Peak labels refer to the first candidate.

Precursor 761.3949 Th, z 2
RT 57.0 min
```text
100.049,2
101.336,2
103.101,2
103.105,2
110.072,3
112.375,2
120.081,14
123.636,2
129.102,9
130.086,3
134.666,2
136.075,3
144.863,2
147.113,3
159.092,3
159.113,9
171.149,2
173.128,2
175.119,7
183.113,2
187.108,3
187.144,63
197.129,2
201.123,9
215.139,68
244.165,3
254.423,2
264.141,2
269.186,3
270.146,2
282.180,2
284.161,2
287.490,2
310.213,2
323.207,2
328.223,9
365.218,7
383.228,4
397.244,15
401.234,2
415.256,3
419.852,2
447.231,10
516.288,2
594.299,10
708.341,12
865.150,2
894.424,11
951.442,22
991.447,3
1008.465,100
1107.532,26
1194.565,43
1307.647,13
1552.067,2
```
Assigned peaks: 175.119 = y_1, 447.231 = y_4, 594.299 = y_5, 708.341 = y_6, 894.424 = y_7, 951.442 = y_8, 1008.465 = y_9, 1107.532 = y_10, 1194.565 = y_11, 1307.647 = y_12, 215.139 = b_2, 328.223 = b_3, 415.256 = b_4, 197.129 = b_2-H2O, 310.213 = b_3-H2O, 397.244 = b_4-H2O, 187.144 = a_2, 159.113 = int(SV-CO), 173.128 = int(LS-CO), 183.113 = int(LS-H2O), 187.108 = int(SV), 201.123 = int(LS), 120.081 = imm F, 159.092 = imm W
Rank 1: TLLSVGGWNFGSQR, probability 0.99
Elemental formula: C68H104N20O20
Calculated mass: 1520.7736 Da
Bonds covered: 10 of 13
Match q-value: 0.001
From protein: Chitinase-3-like protein 1 (CHI3L1, P36222)
Protein's organism: Homo sapiens
Observed mass: 1520.775 Da
Order taken from the database: T1-L2, G11-Q13

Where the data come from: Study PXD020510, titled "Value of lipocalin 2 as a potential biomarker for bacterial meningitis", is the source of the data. Source organism: Homo sapiens. Recorded for this sample: material: cerebrospinal fluid. Protease for the digest: trypsin. Acquired on Q Exactive HF.